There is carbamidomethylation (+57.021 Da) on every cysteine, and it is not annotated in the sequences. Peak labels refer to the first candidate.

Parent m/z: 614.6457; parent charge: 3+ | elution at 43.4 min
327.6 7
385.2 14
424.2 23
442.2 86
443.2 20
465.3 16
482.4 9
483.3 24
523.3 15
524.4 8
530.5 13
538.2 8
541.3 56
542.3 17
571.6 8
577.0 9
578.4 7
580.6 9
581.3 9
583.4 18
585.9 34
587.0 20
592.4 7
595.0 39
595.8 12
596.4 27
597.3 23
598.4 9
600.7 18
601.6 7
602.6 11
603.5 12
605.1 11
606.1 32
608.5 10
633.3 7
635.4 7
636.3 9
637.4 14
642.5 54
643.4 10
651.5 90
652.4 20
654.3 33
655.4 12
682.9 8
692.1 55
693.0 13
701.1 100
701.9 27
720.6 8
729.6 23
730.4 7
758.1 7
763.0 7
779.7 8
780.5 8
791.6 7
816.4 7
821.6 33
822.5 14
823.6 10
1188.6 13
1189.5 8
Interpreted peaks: 385.2 y3 +TQH, 442.2 y4 +G, 541.3 y5 +V, 654.3 y6 +L, 327.6 y6(2+), 821.6 y15(2+), 538.2 b10(2+), 1188.6 b11 +I, 595.0 b11(2+), 651.5 b12(2+) +L, 701.1 b13(2+) +V, 729.6 b14(2+) +G, 424.2 y4-H2O, 523.3 y5-H2O, 637.4 y6-NH3, 578.4 y11-H2O(2+), 642.5 b12-H2O(2+), 692.1 b13-H2O(2+), 720.6 b14-H2O(2+), 585.9 y16(3+) or b11-H2O(2+), 636.3 y6-H2O or y12(2+), 443.2 y4+i, 542.3 y5+i, 655.4 y6+i, 1189.5 b11+i
Call: SISFHPSGDFILVGTQH
Posterior probability: 99%
Formula: C84H124N22O25; Precursor error: +2.4 ppm; Explained intensity: 61%; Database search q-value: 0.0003; Termini: one end was not made by the enzyme

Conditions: Sample conditions: run type: standard; material: synthetic tryptic peptide pool. The spectra come from Orbitrap Fusion ETD, and fragmentation was by CID. MS2 resolution: low (0.5 m/z tolerance). The sample consists of synthetic peptides.